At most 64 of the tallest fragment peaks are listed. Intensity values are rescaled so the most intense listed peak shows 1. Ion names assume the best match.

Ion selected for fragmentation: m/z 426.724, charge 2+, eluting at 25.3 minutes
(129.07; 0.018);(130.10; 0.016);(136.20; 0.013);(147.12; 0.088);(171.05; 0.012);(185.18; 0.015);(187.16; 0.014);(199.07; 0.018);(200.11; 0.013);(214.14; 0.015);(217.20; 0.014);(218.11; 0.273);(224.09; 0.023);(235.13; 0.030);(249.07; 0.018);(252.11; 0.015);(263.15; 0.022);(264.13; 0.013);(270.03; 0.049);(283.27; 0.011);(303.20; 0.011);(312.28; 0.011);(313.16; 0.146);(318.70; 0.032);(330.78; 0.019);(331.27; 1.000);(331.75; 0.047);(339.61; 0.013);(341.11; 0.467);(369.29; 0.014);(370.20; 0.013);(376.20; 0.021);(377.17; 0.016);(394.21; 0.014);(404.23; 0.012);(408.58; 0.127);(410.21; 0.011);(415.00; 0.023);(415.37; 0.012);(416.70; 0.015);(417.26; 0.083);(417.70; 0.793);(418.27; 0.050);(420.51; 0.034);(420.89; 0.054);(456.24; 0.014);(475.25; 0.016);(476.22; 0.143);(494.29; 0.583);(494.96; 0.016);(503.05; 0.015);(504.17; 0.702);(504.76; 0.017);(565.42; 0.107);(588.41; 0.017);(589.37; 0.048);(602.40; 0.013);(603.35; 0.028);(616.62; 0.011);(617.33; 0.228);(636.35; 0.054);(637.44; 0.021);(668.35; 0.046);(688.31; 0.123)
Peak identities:
| m/z | ion |
|---|---|
| 147.12 | y1+ |
| 218.11 | y2+ |
| 270.03 | b3-H2O+ |
| 313.16 | y3-H2O+ |
| 318.70 | y6++ |
| 331.27 | y3+ |
| 341.11 | b4-H2O+ |
| 417.70 | precursor-H2O++ |
| 494.29 | y4+ |
| 504.17 | b5-H2O+ |
| 565.42 | y5+ |
| 617.33 | b6-H2O+ |
| 636.35 | y6+ |
| 637.44 | y6+ isotope |
| 688.31 | b7-H2O+ |
Call: ESAAYLAK
Estimated confidence: 0.99
Monoisotopic mass: 851.4389 Da
Explained intensity: 79%
Bond coverage: 6 of 7
Observed mass: 851.433 Da
Stretches of unproven order: E1-S2

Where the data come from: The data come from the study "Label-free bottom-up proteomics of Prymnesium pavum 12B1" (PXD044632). The material is from Prymnesium parvum. Lyophilized cells lysed in urea/SDS buffer, sonicated, reduced (DTT), alkylated (IAA), trypsin digested; nanoLC C18 (150 mm) 183-min gradient, Orbitrap Fusion positive mode, data-dependent HCD with ion-trap MS2. Sample conditions: strain: 12B1; material: lyophilized cell pellet; extract: tryptic peptides (urea/SDS lysate). Digestion protease: trypsin. Which instrument and fragmentation? Orbitrap Fusion and CID. The fragment scans are low resolution (about ±0.5 m/z).